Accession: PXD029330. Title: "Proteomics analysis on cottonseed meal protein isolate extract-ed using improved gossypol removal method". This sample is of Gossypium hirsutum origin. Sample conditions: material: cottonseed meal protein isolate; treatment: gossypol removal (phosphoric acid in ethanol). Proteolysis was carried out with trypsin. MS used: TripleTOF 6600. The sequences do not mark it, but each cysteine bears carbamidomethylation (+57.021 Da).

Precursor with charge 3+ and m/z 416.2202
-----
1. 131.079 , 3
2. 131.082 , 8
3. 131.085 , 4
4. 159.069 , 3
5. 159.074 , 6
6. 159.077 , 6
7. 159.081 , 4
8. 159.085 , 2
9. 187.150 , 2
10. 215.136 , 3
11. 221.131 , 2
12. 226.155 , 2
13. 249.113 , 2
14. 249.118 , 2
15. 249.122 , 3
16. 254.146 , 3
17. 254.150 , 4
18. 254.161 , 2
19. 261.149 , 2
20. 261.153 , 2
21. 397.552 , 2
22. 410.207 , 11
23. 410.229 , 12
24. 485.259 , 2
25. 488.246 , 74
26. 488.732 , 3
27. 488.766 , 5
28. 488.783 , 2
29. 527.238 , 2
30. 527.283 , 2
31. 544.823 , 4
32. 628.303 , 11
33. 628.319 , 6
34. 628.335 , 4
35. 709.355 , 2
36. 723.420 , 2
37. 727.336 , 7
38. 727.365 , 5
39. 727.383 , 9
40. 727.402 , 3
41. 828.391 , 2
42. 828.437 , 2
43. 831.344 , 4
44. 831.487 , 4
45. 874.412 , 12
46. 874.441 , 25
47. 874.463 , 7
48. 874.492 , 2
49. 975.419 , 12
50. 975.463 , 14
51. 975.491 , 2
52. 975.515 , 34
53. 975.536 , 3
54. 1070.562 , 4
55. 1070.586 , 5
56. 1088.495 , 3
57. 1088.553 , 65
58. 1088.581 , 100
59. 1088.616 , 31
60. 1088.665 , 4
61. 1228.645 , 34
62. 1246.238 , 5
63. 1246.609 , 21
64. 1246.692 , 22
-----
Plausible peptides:
1. GTITFVTHENK	99%
Mods: none
Chemical formula: C55H87N15O18
Mass error: +2.7 ppm
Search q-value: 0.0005
Peaks accounted for: 261.153 = y2, 131.082 = y2^2+, 628.303 = y5, 727.365 = y6, 874.441 = y7, 975.491 = y8, 488.246 = y8^2+, 1088.581 = y9, 159.077 = b2, 709.355 = y6-H2O, 1070.562 = y9-H2O, 254.150 = b3-H2O